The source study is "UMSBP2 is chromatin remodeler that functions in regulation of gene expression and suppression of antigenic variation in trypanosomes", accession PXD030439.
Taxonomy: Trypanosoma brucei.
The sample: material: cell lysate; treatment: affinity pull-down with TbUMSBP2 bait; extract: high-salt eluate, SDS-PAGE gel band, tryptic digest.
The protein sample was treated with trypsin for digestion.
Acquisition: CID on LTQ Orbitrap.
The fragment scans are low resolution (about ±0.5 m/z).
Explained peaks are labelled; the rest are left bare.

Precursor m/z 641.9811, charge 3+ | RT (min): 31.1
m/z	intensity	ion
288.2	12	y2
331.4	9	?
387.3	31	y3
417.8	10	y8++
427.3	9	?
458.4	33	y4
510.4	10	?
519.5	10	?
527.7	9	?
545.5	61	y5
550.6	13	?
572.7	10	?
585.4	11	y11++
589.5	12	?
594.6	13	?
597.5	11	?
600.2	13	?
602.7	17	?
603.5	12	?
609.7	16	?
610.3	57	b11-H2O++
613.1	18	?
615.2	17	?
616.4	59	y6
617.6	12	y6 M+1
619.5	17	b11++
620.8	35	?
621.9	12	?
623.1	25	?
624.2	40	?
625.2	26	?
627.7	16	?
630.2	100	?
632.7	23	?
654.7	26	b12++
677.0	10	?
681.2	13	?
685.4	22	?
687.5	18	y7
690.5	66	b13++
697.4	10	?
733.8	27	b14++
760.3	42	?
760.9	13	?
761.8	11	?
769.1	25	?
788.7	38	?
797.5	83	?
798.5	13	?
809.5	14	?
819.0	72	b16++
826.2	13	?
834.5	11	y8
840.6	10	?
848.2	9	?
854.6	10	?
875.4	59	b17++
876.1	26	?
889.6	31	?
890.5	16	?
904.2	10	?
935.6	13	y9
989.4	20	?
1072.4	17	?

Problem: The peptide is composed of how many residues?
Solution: 18 amino acid residues.

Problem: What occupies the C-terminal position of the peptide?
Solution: It is arginine (R).

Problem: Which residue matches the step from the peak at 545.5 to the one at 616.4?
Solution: Here the gap is 70.9, a match for alanine (A) with its residue mass of 71.0.

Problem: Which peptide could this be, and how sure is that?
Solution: VPSNNENAYTM(ox)AASAVLR
Certainty: 99%

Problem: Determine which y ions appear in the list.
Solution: y2, y3, y4, y5, y6, y7, y8, y9 and y11.

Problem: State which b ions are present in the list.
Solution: b11, b12, b13, b14, b16 and b17.

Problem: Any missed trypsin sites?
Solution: None present.